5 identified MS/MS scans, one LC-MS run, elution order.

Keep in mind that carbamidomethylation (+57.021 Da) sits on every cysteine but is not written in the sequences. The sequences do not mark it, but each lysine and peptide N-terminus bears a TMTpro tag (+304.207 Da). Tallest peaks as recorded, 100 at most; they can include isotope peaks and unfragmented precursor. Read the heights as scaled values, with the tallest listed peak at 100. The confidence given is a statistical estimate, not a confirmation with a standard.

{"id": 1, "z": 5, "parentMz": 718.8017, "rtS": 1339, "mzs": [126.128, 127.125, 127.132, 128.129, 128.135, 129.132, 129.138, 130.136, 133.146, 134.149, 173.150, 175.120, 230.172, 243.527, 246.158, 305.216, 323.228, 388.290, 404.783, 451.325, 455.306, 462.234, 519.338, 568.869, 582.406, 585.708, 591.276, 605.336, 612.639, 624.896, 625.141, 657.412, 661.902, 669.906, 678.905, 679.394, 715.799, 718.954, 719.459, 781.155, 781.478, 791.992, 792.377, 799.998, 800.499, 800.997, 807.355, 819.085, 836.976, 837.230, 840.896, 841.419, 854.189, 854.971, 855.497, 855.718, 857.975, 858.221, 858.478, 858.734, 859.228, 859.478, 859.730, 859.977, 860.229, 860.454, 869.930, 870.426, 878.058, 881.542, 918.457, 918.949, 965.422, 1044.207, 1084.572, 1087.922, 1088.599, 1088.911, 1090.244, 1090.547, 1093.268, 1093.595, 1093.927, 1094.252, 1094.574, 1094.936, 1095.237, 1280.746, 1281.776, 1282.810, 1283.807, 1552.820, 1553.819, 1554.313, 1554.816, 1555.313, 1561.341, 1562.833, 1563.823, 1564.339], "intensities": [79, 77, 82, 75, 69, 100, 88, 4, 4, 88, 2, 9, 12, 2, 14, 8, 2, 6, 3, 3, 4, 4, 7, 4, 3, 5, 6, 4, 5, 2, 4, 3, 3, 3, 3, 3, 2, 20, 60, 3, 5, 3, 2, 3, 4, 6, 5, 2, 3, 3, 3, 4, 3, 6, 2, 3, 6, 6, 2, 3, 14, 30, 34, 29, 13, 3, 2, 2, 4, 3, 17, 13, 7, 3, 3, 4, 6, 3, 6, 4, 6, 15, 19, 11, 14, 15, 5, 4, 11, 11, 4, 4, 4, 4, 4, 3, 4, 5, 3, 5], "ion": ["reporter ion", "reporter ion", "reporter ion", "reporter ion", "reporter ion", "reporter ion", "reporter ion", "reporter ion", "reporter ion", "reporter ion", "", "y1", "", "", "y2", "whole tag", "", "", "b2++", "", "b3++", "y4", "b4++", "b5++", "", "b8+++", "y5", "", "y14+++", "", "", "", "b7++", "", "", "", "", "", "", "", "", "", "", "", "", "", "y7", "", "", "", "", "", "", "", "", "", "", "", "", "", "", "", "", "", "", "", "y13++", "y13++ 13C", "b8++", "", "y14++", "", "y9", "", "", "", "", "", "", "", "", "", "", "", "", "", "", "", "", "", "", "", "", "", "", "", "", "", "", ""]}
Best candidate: KATQVGEKPPKDESASEESEAR
Confidence: 90%
PTMs: only the fixed ones
Chemical formula: C129[13C]28H261N33[15N]8O52
Theoretical neutral mass: 3588.9741 Da

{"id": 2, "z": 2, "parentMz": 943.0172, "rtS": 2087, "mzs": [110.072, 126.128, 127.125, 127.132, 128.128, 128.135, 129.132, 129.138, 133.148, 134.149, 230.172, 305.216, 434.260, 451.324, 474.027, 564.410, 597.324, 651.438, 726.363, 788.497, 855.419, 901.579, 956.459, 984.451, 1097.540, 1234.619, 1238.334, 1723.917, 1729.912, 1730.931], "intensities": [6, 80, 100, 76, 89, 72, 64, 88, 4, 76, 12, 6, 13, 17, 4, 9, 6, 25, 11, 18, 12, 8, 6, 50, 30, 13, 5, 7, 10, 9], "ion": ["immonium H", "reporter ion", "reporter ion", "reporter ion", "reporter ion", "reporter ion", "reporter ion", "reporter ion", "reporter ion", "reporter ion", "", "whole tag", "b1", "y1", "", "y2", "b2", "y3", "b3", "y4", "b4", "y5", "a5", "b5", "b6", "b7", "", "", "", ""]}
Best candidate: EYEEEIHSLK
Confidence: 99%
PTMs: only the fixed ones
Chemical formula: C72[13C]14H135N15[15N]4O27
Theoretical neutral mass: 1884.0126 Da

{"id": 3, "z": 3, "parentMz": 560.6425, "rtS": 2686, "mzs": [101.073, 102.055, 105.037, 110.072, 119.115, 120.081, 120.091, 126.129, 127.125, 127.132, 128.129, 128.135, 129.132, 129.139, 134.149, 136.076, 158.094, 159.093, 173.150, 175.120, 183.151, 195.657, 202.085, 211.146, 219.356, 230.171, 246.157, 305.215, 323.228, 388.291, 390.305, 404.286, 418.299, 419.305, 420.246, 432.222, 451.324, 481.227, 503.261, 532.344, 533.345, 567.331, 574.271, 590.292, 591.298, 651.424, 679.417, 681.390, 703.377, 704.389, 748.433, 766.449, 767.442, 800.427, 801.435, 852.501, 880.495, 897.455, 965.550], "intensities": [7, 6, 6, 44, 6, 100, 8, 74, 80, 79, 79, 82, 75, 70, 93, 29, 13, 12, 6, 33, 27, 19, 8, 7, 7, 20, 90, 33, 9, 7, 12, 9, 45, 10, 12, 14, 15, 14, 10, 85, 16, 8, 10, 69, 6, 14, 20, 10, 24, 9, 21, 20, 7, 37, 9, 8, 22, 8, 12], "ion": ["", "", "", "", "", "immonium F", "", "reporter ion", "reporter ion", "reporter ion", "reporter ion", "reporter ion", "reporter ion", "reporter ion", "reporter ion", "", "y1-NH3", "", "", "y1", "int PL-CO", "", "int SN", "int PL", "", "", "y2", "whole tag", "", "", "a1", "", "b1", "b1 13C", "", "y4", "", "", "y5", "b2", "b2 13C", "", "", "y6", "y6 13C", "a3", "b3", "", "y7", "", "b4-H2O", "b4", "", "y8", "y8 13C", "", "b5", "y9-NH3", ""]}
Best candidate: INFSNPLSAADAR
Confidence: 99%
PTMs: only the fixed ones
Chemical formula: C67[13C]7H119N19[15N]2O23
Theoretical neutral mass: 1678.8963 Da

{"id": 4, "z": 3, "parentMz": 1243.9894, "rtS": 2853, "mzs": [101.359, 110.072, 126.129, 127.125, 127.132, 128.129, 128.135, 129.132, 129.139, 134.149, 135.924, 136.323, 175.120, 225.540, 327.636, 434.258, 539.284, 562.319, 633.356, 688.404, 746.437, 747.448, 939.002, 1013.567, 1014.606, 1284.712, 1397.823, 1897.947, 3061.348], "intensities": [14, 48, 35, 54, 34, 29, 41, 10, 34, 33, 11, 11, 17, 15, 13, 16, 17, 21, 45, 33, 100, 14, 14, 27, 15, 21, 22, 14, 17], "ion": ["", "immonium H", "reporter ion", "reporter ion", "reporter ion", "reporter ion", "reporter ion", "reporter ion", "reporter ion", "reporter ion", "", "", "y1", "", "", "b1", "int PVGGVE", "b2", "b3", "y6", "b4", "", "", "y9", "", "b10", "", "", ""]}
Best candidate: EQALPVGGVELHPEDPPQYQEVPLDEAVTLR
Confidence: 90%
PTMs: only the fixed ones
Chemical formula: C160[13C]7H262N40[15N]2O54
Theoretical neutral mass: 3728.9222 Da

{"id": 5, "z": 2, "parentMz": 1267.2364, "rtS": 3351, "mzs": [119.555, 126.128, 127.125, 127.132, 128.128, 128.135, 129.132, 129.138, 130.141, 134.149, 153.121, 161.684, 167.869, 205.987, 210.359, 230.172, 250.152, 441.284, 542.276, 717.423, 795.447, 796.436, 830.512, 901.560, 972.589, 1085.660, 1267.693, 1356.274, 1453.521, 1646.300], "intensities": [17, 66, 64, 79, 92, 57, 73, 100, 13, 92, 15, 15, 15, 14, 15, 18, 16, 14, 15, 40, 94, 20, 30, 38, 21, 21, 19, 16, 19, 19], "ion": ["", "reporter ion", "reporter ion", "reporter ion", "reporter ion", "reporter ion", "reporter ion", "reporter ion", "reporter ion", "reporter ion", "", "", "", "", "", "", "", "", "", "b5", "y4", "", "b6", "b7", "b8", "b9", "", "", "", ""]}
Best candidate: LGNAGIAALCPGLLLPSCK
Confidence: 90%
PTMs: only the fixed ones
Chemical formula: C100[13C]14H195N25[15N]4O30S2
Theoretical neutral mass: 2532.4417 Da

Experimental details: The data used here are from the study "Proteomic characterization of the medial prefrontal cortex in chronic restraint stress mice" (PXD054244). The sample derives from Mus musculus. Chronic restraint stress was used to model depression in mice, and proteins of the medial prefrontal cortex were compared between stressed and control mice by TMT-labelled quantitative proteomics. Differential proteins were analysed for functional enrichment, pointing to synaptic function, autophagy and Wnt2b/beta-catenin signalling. Recorded for this sample: material: medial prefrontal cortex. The protease here was trypsin. MS/MS acquired on Orbitrap Fusion Lumos.